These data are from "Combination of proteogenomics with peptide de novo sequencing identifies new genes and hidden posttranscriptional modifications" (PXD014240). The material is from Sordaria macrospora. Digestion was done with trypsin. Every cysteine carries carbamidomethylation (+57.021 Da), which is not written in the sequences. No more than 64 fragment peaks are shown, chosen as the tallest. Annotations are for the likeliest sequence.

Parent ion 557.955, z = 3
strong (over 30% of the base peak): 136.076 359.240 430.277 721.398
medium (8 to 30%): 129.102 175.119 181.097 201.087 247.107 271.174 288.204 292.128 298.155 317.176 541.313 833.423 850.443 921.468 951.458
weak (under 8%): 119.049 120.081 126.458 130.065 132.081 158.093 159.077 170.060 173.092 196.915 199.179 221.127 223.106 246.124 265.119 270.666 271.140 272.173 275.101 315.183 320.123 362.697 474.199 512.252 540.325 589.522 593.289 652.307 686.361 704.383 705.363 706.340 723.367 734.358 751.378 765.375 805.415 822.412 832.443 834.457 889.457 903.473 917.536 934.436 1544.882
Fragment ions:
136.076 → imm. Y
430.277 → y4
721.398 → y6
359.240 → y3
175.119 → y1
850.443 → y7
541.313 → y5-NH3
951.458 → b8
292.128 → YQ internal
201.087 → AE internal
298.155 → b2-NH3
288.204 → y2
833.423 → y7-NH3
271.174 → y2-NH3
822.412 → b7
173.092 → AE-CO internal
751.378 → b6
652.307 → b5
903.473 → y8-H2O
158.093 → b2++
315.183 → b2
934.436 → b8-NH3
734.358 → b6-NH3
271.140 → QAA internal
Best candidate: WKYSSVAEYQAAIR
How sure: 0.99
Modified residues: none
Calculated monoisotopic mass: 1670.8417 Da
Taxon: Sordaria macrospora
Observed mass: 1670.843 Da
Order not shown by the fragments: W1-K2, Y3-S5, Y9-Q10